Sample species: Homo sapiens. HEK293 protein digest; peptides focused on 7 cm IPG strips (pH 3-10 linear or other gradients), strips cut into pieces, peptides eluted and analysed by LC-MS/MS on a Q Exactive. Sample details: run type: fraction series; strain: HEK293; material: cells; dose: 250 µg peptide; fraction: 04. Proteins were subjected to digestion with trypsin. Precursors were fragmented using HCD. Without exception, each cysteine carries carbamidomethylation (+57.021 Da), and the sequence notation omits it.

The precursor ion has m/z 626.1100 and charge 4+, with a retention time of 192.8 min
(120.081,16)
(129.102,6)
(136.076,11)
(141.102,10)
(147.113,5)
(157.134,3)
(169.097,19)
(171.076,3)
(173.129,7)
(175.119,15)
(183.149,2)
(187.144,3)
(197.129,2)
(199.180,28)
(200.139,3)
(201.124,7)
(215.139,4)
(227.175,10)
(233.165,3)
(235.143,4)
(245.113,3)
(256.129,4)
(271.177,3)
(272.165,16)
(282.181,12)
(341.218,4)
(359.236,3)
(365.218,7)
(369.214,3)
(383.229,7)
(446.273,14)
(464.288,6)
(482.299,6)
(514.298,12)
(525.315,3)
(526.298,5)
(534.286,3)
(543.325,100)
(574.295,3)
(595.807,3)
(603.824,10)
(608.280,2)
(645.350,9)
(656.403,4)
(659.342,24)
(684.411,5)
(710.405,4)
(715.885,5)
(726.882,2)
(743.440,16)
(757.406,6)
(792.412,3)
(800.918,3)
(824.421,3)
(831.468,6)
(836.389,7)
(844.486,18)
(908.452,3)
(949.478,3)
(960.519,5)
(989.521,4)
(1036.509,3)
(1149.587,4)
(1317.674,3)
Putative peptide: LLPALTVLDIHDNQLTSLPSAIR picked at isotope +1 (0.85)
PTMs: none; Chemical formula: C112H190N30O34; Calculated monoisotopic mass: 2499.4061 Da; Share of listed intensity explained: 60%; Bond coverage: 8 of 22; Protein match: Leucine-rich repeat-containing protein 40 (LRRC40, Q9H9A6); Protein's organism: Homo sapiens; Observed mass: 2500.411 Da (M+1 peak)
Identified fragments:
(120.081,16) [unassigned]
(129.102,6) [unassigned]
(136.076,11) [unassigned]
(141.102,10) [int(PA-28)]
(147.113,5) [unassigned]
(157.134,3) [unassigned]
(169.097,19) [int(PA)]
(171.076,3) [unassigned]
(173.129,7) [int(TV-28)]
(175.119,15) [y1]
(183.149,2) [unassigned]
(187.144,3) [int(LT-28)]
(197.129,2) [int(LT-18)]
(199.180,28) [a2]
(200.139,3) [unassigned]
(201.124,7) [int(TV)]
(215.139,4) [int(LT)]
(227.175,10) [b2]
(233.165,3) [unassigned]
(235.143,4) [unassigned]
(245.113,3) [unassigned]
(256.129,4) [int(PSA)]
(271.177,3) [y2-17]
(272.165,16) [y5(2+)]
(282.181,12) [int(LPA)]
(341.218,4) [unassigned]
(359.236,3) [y3]
(365.218,7) [unassigned]
(369.214,3) [int(LPSA)]
(383.229,7) [int(PALT)]
(446.273,14) [y4]
(464.288,6) [unassigned]
(482.299,6) [int(PALTV)]
(514.298,12) [unassigned]
(525.315,3) [y5-18]
(526.298,5) [y5-17]
(534.286,3) [unassigned]
(543.325,100) [y5]
(574.295,3) [unassigned]
(595.807,3) [unassigned]
(603.824,10) [unassigned]
(608.280,2) [unassigned]
(645.350,9) [unassigned]
(656.403,4) [y6]
(659.342,24) [unassigned]
(684.411,5) [unassigned]
(710.405,4) [unassigned]
(715.885,5) [unassigned]
(726.882,2) [unassigned]
(743.440,16) [y7]
(757.406,6) [unassigned]
(792.412,3) [unassigned]
(800.918,3) [unassigned]
(824.421,3) [unassigned]
(831.468,6) [unassigned]
(836.389,7) [unassigned]
(844.486,18) [y8]
(908.452,3) [unassigned]
(949.478,3) [unassigned]
(960.519,5) [unassigned]
(989.521,4) [unassigned]
(1036.509,3) [unassigned]
(1149.587,4) [unassigned]
(1317.674,3) [unassigned]